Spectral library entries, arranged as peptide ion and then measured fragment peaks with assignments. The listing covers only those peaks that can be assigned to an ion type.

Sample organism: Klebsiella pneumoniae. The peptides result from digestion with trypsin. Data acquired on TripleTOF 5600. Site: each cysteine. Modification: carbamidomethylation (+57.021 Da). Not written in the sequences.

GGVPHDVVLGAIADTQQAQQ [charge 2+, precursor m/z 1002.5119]
MZ 147.077 INT 33 y1
MZ 257.124 INT 100 y2-H2O
MZ 258.108 INT 77 y2-NH3
MZ 275.134 INT 11 y2
MZ 311.170 INT 9 b4
MZ 328.163 INT 12 y3-H2O
MZ 346.171 INT 23 y3
MZ 350.145 INT 45 internal PHD
MZ 449.215 INT 41 internal VPHD
MZ 456.222 INT 10 y4-H2O
MZ 548.282 INT 45 internal PHDVV
MZ 563.258 INT 9 b6
MZ 661.366 INT 26 internal PHDVVL
MZ 662.328 INT 36 b7
MZ 761.397 INT 34 b8
MZ 874.482 INT 31 b9
MZ 931.498 INT 11 b10
MZ 1115.633 INT 14 b12
Posterior probability: 99%

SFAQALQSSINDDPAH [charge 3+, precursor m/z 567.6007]
MZ 120.081 INT 45 imm(F)
MZ 156.077 INT 80 y1
MZ 157.134 INT 8 internal AL-CO
MZ 173.128 INT 10 internal SI-CO
MZ 183.114 INT 5 internal SI-H2O
MZ 185.129 INT 7 internal AL
MZ 200.103 INT 28 internal AQ
MZ 201.123 INT 22 internal SI
MZ 207.113 INT 95 a2
MZ 209.104 INT 6 y2-H2O
MZ 235.107 INT 47 b2
MZ 271.140 INT 23 internal AQA
MZ 306.147 INT 9 b3
MZ 313.189 INT 7 internal QAL
MZ 324.167 INT 100 y3
MZ 345.103 INT 7 internal NDD
MZ 439.194 INT 10 y4
MZ 487.229 INT 10 b5-H2O
MZ 505.243 INT 8 b5
MZ 600.311 INT 8 b6-H2O
MZ 668.262 INT 43 y6
MZ 781.348 INT 9 y7
Posterior probability: 99%

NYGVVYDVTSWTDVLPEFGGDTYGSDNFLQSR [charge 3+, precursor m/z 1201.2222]
MZ 250.119 INT 9 a2
MZ 262.151 INT 27 y2
MZ 278.114 INT 30 b2
MZ 335.134 INT 32 b3
MZ 374.169 INT 24 internal PEF
MZ 377.145 INT 11 internal DNF
MZ 390.209 INT 26 y3
MZ 417.177 INT 10 b4-NH3
MZ 434.205 INT 26 b4
MZ 503.293 INT 28 y4
MZ 603.239 INT 12 internal PEFGGD
MZ 650.363 INT 8 y5
MZ 764.409 INT 60 y6
MZ 794.322 INT 11 b7-NH3
MZ 879.433 INT 26 y7
MZ 945.425 INT 8 y17²⁺
MZ 966.464 INT 29 y8
MZ 1023.485 INT 100 y9
MZ 1186.544 INT 49 y10
MZ 1269.600 INT 9 y11-H2O
MZ 1287.587 INT 42 y11
MZ 1459.662 INT 20 y13
MZ 1516.660 INT 34 y14
MZ 1889.826 INT 24 y17
Posterior probability: 99%

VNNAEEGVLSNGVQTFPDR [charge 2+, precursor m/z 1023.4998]
MZ 158.092 INT 7 y1-NH3
MZ 175.119 INT 64 y1
MZ 186.088 INT 9 internal NA
MZ 214.118 INT 46 b2
MZ 229.093 INT 19 internal NN
MZ 300.129 INT 9 internal NNA
MZ 311.133 INT 8 b3-NH3
MZ 315.130 INT 8 internal NAE
MZ 315.168 INT 7 internal LSN
MZ 328.161 INT 26 b3
MZ 370.172 INT 18 y3-NH3
MZ 387.153 INT 7 internal AEEG
MZ 387.198 INT 100 y3
MZ 429.172 INT 7 internal NNAE
MZ 511.212 INT 7 b5-NH3
MZ 534.267 INT 36 y4
MZ 635.315 INT 23 y5
MZ 763.373 INT 33 y6
MZ 919.467 INT 53 y8
MZ 1033.506 INT 23 y9
MZ 1120.536 INT 76 y10
MZ 1233.624 INT 83 y11
MZ 1389.716 INT 52 y13
MZ 1518.744 INT 23 y14
Posterior probability: 99%